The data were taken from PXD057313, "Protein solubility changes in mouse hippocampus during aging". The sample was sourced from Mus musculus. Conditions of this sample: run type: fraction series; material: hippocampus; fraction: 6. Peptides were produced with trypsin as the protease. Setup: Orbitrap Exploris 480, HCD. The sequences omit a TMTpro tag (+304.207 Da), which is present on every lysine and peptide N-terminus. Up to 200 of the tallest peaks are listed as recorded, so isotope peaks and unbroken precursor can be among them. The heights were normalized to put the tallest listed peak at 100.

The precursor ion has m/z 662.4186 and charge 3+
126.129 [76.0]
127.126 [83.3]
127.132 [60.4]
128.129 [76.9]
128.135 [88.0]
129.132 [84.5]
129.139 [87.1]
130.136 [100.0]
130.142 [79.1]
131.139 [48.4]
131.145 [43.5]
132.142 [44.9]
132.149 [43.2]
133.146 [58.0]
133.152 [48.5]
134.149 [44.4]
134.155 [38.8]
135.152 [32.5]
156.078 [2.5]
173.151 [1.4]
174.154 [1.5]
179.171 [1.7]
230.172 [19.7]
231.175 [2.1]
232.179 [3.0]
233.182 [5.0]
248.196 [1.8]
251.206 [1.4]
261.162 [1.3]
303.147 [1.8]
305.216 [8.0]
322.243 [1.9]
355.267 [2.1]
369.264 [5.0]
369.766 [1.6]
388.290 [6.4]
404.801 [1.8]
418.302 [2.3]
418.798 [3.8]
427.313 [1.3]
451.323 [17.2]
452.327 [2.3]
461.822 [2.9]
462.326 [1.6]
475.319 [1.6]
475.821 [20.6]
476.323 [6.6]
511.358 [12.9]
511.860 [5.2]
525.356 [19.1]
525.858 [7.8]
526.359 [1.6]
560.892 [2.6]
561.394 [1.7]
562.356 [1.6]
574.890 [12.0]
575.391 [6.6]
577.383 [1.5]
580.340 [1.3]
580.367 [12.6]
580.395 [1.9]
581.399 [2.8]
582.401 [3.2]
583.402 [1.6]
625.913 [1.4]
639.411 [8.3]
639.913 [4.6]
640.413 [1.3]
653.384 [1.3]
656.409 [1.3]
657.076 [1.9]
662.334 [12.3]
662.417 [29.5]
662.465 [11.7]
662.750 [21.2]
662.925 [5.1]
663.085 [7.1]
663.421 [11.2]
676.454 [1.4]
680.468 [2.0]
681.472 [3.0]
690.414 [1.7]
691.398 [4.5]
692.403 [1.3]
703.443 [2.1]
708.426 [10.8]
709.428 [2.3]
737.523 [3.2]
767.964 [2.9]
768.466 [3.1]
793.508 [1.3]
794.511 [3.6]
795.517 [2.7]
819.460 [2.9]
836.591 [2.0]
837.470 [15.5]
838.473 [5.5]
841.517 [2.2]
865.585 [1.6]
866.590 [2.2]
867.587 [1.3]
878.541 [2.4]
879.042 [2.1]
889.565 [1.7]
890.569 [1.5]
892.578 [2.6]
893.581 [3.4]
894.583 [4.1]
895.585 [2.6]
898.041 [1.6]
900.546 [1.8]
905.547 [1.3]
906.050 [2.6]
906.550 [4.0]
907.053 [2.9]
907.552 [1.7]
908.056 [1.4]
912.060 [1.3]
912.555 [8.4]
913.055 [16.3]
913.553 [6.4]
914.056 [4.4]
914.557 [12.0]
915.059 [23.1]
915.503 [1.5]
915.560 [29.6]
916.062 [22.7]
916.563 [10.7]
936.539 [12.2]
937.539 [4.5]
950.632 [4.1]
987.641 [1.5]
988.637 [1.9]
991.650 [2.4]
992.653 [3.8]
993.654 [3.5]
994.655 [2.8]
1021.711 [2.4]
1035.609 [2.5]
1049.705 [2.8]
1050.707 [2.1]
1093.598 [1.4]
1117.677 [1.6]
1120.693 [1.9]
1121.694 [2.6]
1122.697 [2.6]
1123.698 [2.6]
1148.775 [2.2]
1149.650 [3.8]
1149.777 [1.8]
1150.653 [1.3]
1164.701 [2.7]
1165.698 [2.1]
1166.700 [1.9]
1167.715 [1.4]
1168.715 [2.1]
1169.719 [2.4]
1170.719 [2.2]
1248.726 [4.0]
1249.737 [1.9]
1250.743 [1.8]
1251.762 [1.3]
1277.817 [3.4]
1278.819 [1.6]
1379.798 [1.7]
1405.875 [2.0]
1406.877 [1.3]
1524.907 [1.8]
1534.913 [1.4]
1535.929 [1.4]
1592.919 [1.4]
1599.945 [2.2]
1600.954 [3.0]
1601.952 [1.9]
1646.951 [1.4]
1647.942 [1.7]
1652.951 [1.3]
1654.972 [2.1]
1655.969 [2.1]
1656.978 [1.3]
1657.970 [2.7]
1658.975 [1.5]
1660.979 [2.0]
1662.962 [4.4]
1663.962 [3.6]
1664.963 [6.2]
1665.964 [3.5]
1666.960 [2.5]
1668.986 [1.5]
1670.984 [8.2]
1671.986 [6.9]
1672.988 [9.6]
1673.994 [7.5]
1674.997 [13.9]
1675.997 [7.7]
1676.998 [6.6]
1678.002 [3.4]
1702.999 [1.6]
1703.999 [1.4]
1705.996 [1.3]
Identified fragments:
451.323: y1 +K
580.367: y2 +E
708.426: y3 +Q
837.470: y4 +E
936.539: y5 +V
1035.609: y6 +V
1149.650: y7 +N
1248.726: y8 +V
737.523: b1 +K
369.264: b1++
836.591: b2 +V
418.798: b2++
950.632: b3 +N
475.821: b3++
1049.705: b4 +V
525.356: b4++
1148.775: b5 +V
574.890: b5++
1277.817: b6 +E
639.411: b6++
1405.875: b7 +Q
703.443: b7++
1534.913: b8 +E
767.964: b8++
562.356: y2-H2O
690.414: y3-H2O
691.398: y3-NH3
819.460: y4-H2O
1021.711: a4
656.409: parent-H2O+++
662.417: parent+++
305.216: cleaved tag
126.129: reporter ion
127.126: reporter ion
127.132: reporter ion
128.129: reporter ion
128.135: reporter ion
129.132: reporter ion
129.139: reporter ion
130.136: reporter ion
130.142: reporter ion
131.139: reporter ion
131.145: reporter ion
132.142: reporter ion
132.149: reporter ion
133.146: reporter ion
133.152: reporter ion
134.149: reporter ion
134.155: reporter ion
135.152: reporter ion
369.766: b1++ 13C
452.327: y1 13C
476.323: b3++ 13C
525.858: b4++ 13C
526.359: b4++ 13C2
575.391: b5++ 13C
639.913: b6++ 13C
640.413: b6++ 13C2
662.750: parent+++ 13C
663.085: parent+++ 13C2
663.421: parent+++ 13C3
692.403: y3-NH3 13C
709.428: y3 13C
768.466: b8++ 13C
838.473: y4 13C
937.539: y5 13C
1050.707: b4 13C
1149.777: b5 13C
1150.653: y7 13C
1249.737: y8 13C
1250.743: y8 13C2
1278.819: b6 13C
1406.877: b7 13C
1535.929: b8 13C
Interpretation: KVNVVEQEK
Confidence: firm, 99%
Next best: none found
Mods: only the fixed ones
Elemental formula: C70[13C]21H156N16[15N]6O25
Precursor mass error: +10.1 ppm
Matched intensity: 75%
Bond coverage: 8 of 8
Precursor neutral mass: 1984.234 Da
Order not shown by the fragments: none